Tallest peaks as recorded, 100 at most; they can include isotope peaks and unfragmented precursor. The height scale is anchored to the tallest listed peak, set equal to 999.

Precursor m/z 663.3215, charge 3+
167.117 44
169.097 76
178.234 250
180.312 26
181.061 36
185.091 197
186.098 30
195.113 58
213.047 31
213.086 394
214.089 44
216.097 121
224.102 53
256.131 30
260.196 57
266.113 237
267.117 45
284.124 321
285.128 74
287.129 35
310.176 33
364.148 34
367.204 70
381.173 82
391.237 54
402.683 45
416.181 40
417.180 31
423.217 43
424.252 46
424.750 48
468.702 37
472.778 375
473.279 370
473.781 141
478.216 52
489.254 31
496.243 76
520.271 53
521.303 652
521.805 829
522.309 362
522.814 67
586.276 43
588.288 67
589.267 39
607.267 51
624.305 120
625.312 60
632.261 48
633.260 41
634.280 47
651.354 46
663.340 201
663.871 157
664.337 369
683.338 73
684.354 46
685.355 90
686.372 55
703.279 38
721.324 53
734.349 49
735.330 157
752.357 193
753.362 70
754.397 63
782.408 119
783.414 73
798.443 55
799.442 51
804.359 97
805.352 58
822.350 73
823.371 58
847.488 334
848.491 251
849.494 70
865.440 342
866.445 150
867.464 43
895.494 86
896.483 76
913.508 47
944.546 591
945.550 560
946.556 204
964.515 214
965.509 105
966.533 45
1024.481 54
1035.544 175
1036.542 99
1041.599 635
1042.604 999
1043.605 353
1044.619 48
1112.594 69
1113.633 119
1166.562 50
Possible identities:
  SQAEYAATMAVLQQEGYK [99%]
Formula: C86H134N22O30S | Precursor error: +3.5 ppm | Intensity explained: 17% | Residues whose order the peaks leave open: S1-Q2, A3-E4, Y5-A7, Y17-K18
Explained peaks: y2 = 310.176, y3 = 367.204, y4 = 496.243, y5 = 624.305, y6 = 752.357, y7 = 865.440, y8 = 964.515, y9 = 1035.544, b2 = 216.097, b4 = 416.181, b7 = 721.324, b8 = 822.350, y5-NH3 = 607.267, y6-H2O = 734.349, y6-NH3 = 735.330, b6-H2O = 632.261, b8-H2O = 804.359, b8-NH3 = 805.352, y5 iso1 = 625.312, y6 iso1 = 753.362, y7 iso1 = 866.445, y9 iso1 = 1036.542

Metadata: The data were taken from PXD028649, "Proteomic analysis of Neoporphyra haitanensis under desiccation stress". The biological source of the sample is Pyropia haitanensis. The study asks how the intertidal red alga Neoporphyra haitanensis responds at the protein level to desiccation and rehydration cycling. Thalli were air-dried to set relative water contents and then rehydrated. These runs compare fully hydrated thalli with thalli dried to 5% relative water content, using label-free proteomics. Sample conditions: material: thalli; treatment: hydrated (control). For digestion, trypsin was used. The mass spectrometer used was Orbitrap Fusion Lumos, with HCD as the fragmentation method.